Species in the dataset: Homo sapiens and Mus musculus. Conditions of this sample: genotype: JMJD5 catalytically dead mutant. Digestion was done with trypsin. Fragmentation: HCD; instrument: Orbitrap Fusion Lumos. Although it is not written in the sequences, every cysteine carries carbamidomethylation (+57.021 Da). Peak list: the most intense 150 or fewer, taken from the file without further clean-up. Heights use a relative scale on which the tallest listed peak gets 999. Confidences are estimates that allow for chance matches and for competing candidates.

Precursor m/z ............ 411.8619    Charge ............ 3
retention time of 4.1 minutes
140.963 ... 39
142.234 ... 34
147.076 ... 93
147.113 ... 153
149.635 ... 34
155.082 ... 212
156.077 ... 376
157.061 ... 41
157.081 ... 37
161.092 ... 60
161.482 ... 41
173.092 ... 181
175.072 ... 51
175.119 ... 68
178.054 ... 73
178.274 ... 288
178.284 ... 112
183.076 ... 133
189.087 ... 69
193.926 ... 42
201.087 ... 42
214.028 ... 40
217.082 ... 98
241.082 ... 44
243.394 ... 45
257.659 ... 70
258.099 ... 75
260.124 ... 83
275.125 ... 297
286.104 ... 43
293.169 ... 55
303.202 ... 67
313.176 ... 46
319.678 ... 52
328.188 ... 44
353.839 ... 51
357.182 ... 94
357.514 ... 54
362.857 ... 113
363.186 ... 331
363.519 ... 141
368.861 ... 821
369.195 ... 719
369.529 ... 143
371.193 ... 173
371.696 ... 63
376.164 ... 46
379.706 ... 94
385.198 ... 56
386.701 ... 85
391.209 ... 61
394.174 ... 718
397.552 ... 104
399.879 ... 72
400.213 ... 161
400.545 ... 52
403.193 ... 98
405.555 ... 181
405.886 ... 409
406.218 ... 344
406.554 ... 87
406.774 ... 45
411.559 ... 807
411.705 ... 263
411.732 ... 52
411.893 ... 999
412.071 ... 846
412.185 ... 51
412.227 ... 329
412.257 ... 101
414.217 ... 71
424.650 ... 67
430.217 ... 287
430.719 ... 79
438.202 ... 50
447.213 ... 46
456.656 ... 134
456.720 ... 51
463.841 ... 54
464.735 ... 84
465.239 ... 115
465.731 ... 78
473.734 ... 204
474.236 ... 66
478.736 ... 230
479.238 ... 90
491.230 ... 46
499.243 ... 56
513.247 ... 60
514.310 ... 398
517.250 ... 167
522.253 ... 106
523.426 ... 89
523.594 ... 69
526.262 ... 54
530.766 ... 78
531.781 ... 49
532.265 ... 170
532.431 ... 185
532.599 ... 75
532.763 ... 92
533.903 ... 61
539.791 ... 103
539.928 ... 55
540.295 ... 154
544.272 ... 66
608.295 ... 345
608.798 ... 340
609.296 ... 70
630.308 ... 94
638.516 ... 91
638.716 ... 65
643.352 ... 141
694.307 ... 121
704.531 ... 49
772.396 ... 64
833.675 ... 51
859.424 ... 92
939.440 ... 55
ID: EASSSEEPRNK
Confidence in the match: 0.99
Molecular formula: C48H80N16O22
Error: +0.5 ppm
Matched intensity: 13%
Bonds covered: 7 of 10
Protein: NK-tumor recognition protein (NKTR, P30414)
Protein positions: 241-251
Residues whose order the peaks leave open: E1-A2, P8-N10
Ions assigned: y1+ (147.113), a2+ (173.092), b2-H2O+ (183.076), b2+ (201.087), y4++ (257.659), a3+ (260.124), y5-H2O++ (313.176), y6++ (386.701), y7++ (430.217), y7++ isotope (430.719), y8++ (473.734), y8++ isotope (474.236), y4+ (514.310), y9++ (517.250), y5+ (643.352), y6+ (772.396), y7+ (859.424)